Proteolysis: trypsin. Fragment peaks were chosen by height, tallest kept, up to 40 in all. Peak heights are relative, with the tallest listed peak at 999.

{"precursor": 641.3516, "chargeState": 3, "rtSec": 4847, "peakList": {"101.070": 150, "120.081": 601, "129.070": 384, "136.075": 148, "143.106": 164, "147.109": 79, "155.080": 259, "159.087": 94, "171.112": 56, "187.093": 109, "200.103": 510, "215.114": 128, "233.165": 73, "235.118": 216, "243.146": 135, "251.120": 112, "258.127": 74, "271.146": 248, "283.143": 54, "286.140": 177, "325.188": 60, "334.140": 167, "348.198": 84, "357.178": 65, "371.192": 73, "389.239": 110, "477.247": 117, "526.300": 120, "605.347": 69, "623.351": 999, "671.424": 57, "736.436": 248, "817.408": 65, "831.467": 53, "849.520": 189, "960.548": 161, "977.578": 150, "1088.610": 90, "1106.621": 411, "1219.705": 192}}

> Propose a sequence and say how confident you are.
AGAAVDAFIEQLLPHLEK
Probability: 0.99

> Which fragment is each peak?
101.07 = a2+, 120.08 = Imm-F, 171.11 = internal AV, 200.10 = b3+, 235.12 = internal PH, 286.14 = internal AVD, 334.14 = internal DAF, 357.18 = internal AAVD, 371.19 = internal IEQ, 389.24 = y3+, 477.25 = internal PHLE, 526.30 = y4+, 605.35 = y5-H2O+, 623.35 = y5+, 736.44 = y6+, 849.52 = y7+, 960.55 = y8-NH3+, 977.58 = y8+, 1088.61 = y9-H2O+, 1106.62 = y9+, 1219.71 = y10+

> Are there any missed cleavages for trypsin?
No site was missed.

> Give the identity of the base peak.
At m/z 623.351: y5+, corresponding to the last 5 residues (PHLEK), charge 1+.